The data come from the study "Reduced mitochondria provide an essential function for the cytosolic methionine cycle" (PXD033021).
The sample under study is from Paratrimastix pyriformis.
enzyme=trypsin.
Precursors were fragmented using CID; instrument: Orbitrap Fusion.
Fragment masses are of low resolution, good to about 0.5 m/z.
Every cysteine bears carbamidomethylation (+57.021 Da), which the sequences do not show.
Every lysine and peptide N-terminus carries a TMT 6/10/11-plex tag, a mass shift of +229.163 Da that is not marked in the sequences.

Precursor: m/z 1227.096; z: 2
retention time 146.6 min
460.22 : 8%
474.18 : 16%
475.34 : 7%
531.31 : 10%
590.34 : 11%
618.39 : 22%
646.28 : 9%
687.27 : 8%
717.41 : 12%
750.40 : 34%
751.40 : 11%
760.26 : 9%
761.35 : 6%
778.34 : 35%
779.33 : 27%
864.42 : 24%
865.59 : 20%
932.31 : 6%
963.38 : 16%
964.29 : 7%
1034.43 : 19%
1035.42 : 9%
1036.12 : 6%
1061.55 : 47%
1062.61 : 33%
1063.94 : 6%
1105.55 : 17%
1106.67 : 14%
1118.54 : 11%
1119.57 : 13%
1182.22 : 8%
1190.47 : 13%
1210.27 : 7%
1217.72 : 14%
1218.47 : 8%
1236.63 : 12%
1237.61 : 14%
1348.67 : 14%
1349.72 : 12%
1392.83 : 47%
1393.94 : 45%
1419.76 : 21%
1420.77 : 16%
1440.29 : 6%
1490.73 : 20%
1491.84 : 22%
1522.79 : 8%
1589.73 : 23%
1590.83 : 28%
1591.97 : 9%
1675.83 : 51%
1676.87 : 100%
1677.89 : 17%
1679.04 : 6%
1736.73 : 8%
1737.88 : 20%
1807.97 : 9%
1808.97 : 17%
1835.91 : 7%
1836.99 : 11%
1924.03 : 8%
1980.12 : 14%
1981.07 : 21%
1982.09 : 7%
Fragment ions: y4 at 460.22; b2 at 474.18; b2 iso1 at 475.34; b3 at 531.31; a4 at 590.34; b4 at 618.39; y6 at 646.28; y7 at 717.41; a5 at 750.40; b5-H2O at 760.26; b5 at 778.34; y8 at 864.42; b7 at 932.31; y9 at 963.38; y9 iso1 at 964.29; y10 at 1034.43; y10 iso1 at 1035.42; b8 at 1061.55; b8 iso1 at 1062.61; y11 at 1105.55; y11 iso1 at 1106.67; b9 at 1118.54; b10 at 1217.72; y12 at 1236.63; b11 at 1348.67; b11 iso1 at 1349.72; y14 at 1392.83; y14 iso1 at 1393.94; b12 at 1419.76; b12 iso1 at 1420.77; b13 at 1490.73; b13 iso1 at 1491.84; b14 at 1589.73; b14 iso1 at 1590.83; y17 at 1675.83; b15 at 1736.73; b16 at 1807.97; y18 at 1835.91
Ranked matches:
1. LMGSCPGEGVMAAVFAGEADVR [very strong, 99%]
Modified residues: only the fixed ones | Elemental formula: C101[13C]4H170N27[15N]O33S3 | Monoisotopic mass: 2452.1752 Da | Bond coverage: 15 of 21 | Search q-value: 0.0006 | Protein: Narbonolide/10-deoxymethynolide synthase PikA1 (PAPYR_8948, A0ABQ8U9J5) | Organism: Paratrimastix pyriformis | Neutral mass: 2452.177 Da